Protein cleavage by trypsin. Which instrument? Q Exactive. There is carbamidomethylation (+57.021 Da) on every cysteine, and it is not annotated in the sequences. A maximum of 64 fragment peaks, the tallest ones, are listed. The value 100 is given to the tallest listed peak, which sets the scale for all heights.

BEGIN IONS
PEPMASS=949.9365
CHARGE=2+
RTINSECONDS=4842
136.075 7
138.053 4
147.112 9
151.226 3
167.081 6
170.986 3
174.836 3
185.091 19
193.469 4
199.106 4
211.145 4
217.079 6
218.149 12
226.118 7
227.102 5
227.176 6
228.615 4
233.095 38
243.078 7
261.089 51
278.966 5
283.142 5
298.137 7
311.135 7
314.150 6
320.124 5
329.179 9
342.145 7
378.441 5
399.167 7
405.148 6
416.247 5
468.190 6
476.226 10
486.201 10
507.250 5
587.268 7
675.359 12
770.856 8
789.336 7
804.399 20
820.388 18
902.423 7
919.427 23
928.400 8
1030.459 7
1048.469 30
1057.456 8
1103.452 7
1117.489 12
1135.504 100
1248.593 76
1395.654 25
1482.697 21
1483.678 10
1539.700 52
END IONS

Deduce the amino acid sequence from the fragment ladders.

The neutral mass of the precursor (m/z 949.9365, 2+) is 1897.858 Da.

y series from the C-terminal end, starting value H2O + H+ (19.018):
y1 147.112: +128.094 = K
y2 218.149: +71.037 = A
y4 476.226: +258.077 = possibly E + E
y6 675.359: +199.133 = a gap that may be A + K (this step gives no order)
y7 804.399: +129.040 = E
y8 919.427: +115.028 = D
y9 1048.469: +129.042 = E
y10 1135.504: +87.035 = S
y11 1248.593: +113.089 = L/I
y12 1395.654: +147.061 = F
y13 1482.697: +87.043 = S
y14 1539.700: +57.003 = G
Delta (MH+ - last y): 359.17 = an unassigned stretch

Sequence with mass gaps: <gap 359.17>GSFLSEDE<gap 199.133><gap 258.077>AK. L stands for leucine or isoleucine, which have the same mass.

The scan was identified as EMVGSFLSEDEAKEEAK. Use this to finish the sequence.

EMV accounts for the 359.17 gap (calc. 359.151).
AK accounts for the 199.133 gap (calc. 199.132).
EE accounts for the 258.077 gap (calc. 258.085).
The peptide's calculated mass is 1897.862 Da.

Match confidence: 99%
Matched peaks: y1 (147.11); y2 (218.15); y4 (476.23); y6 (675.36); y7 (804.40); y8 (919.43); y9 (1048.47); y10 (1135.50); y11 (1248.59); y12 (1395.65); y13 (1482.70); y14 (1539.70); b2 (261.09); y3-H2O (329.18); y8-NH3 (902.42); y9-H2O (1030.46); y10-H2O (1117.49); b2-H2O (243.08); b3-H2O (342.15); b4-H2O (399.17); b5-H2O (486.20); a2 (233.10); int. SE (217.08)